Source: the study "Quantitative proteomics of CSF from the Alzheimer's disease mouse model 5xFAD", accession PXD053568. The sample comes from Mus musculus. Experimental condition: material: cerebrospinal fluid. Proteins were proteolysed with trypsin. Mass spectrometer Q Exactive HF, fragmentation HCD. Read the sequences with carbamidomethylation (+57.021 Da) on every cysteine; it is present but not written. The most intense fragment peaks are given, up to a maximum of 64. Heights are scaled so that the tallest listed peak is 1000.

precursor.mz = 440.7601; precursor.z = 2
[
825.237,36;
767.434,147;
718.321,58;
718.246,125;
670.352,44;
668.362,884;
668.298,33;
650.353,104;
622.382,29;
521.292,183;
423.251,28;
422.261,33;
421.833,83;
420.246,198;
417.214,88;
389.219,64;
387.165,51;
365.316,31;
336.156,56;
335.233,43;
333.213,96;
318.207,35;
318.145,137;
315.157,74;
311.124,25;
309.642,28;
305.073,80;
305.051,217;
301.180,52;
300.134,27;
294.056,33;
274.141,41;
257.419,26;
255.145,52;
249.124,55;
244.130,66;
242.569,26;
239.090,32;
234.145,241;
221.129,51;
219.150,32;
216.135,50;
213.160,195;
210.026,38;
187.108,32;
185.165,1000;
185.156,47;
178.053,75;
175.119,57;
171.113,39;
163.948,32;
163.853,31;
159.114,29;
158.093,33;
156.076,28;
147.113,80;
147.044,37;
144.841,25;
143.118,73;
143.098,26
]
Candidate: LVFTSVSK (0.99)
Elemental formula: C41H69N9O12
Mass error: -1.0 ppm
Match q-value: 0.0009
Taxon: Mus musculus
Precursor neutral mass: 879.506 Da
Residues the ladder does not order: none
Annotated peaks: y1 at 147.113, int. SV-CO at 159.114, a2 at 185.165, int. SV at 187.108, b2 at 213.160, y2-H2O at 216.135, int. FT-CO at 221.129, y2 at 234.145, int. FT at 249.124, int. SVS at 274.141, int. FTS-H2O at 318.145, y3 at 333.213, int. FTS at 336.156, y4 at 420.246, y5 at 521.292, y6-H2O at 650.353, y6 at 668.362, y7 at 767.434